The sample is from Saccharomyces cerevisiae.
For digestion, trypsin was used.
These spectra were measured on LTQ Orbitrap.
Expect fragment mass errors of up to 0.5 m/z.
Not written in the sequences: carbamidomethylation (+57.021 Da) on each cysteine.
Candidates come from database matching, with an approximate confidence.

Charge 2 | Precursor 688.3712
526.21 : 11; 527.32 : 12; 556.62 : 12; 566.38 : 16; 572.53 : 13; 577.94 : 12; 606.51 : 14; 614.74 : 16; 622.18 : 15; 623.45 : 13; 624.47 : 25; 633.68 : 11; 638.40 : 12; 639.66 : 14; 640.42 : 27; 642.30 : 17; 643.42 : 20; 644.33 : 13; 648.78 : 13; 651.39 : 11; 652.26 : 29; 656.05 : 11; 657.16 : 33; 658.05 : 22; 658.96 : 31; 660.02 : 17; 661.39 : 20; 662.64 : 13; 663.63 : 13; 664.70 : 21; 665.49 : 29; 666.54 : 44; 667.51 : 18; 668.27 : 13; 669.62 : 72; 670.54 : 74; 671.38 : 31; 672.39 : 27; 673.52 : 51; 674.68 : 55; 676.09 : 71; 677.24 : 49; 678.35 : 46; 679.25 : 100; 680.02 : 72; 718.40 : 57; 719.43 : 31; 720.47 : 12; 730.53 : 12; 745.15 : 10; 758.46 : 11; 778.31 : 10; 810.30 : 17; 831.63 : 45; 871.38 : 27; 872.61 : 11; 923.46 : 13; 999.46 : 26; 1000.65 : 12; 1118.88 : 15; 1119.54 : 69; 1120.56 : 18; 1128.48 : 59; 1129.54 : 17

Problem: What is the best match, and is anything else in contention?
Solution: RTISNWIQETK, probability 95%

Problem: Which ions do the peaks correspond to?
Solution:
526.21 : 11 unassigned; 527.32 : 12 unassigned; 556.62 : 12 unassigned; 566.38 : 16 unassigned; 572.53 : 13 unassigned; 577.94 : 12 unassigned; 606.51 : 14 unassigned; 614.74 : 16 unassigned; 622.18 : 15 unassigned; 623.45 : 13 unassigned; 624.47 : 25 unassigned; 633.68 : 11 unassigned; 638.40 : 12 unassigned; 639.66 : 14 unassigned; 640.42 : 27 unassigned; 642.30 : 17 unassigned; 643.42 : 20 unassigned; 644.33 : 13 unassigned; 648.78 : 13 unassigned; 651.39 : 11 unassigned; 652.26 : 29 unassigned; 656.05 : 11 unassigned; 657.16 : 33 unassigned; 658.05 : 22 unassigned; 658.96 : 31 unassigned; 660.02 : 17 unassigned; 661.39 : 20 unassigned; 662.64 : 13 unassigned; 663.63 : 13 unassigned; 664.70 : 21 unassigned; 665.49 : 29 unassigned; 666.54 : 44 unassigned; 667.51 : 18 unassigned; 668.27 : 13 unassigned; 669.62 : 72 unassigned; 670.54 : 74 unassigned; 671.38 : 31 unassigned; 672.39 : 27 unassigned; 673.52 : 51 unassigned; 674.68 : 55 unassigned; 676.09 : 71 unassigned; 677.24 : 49 unassigned; 678.35 : 46 unassigned; 679.25 : 100 prec-H2O++; 680.02 : 72 unassigned; 718.40 : 57 unassigned; 719.43 : 31 unassigned; 720.47 : 12 unassigned; 730.53 : 12 unassigned; 745.15 : 10 unassigned; 758.46 : 11 b6+; 778.31 : 10 unassigned; 810.30 : 17 unassigned; 831.63 : 45 unassigned; 871.38 : 27 b7+; 872.61 : 11 unassigned; 923.46 : 13 unassigned; 999.46 : 26 b8+; 1000.65 : 12 b8+ 13C; 1118.88 : 15 unassigned; 1119.54 : 69 unassigned; 1120.56 : 18 unassigned; 1128.48 : 59 b9+; 1129.54 : 17 b9+ 13C